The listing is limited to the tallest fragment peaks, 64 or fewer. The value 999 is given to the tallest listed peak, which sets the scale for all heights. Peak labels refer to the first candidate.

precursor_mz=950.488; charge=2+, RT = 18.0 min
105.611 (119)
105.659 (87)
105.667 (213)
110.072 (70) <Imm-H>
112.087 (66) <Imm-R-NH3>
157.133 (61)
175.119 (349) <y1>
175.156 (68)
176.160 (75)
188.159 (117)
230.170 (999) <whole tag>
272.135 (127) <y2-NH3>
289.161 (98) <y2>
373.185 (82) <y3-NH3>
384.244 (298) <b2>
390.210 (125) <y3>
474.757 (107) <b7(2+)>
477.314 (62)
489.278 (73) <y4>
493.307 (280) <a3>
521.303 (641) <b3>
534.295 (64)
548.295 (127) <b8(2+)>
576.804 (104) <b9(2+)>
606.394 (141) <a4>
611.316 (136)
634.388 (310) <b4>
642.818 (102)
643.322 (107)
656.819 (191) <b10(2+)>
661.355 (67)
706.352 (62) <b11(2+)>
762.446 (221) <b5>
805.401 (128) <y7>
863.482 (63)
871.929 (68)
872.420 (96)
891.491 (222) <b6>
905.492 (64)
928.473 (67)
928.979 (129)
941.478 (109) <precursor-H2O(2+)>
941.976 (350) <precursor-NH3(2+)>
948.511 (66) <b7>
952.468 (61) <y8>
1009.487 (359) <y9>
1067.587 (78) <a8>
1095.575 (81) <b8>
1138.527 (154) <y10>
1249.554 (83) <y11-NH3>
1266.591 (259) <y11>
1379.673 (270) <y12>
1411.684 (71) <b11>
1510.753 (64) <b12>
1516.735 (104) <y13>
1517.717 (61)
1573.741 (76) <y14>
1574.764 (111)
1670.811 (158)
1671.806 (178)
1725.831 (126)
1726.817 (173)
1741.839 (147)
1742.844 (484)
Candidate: (tmt)-PGHLQEGFGC(cam)VVTNR (confidence 0.99)
Mods: a TMT 6/10/11-plex tag on the N-terminus and carbamidomethylation on C10; Formula: C79[13C]4H131N24[15N]O24S; Calculated mass: 1898.9624 Da; Explained intensity: 69%; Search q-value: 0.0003; Precursor neutral mass: 1898.961 Da; Residues the ladder does not order: none

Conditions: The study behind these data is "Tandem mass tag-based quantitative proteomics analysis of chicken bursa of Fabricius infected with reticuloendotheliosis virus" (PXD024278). The sample analysed here came from Gallus gallus. Proteolysis: trypsin. Acquired on Q Exactive Plus with HCD.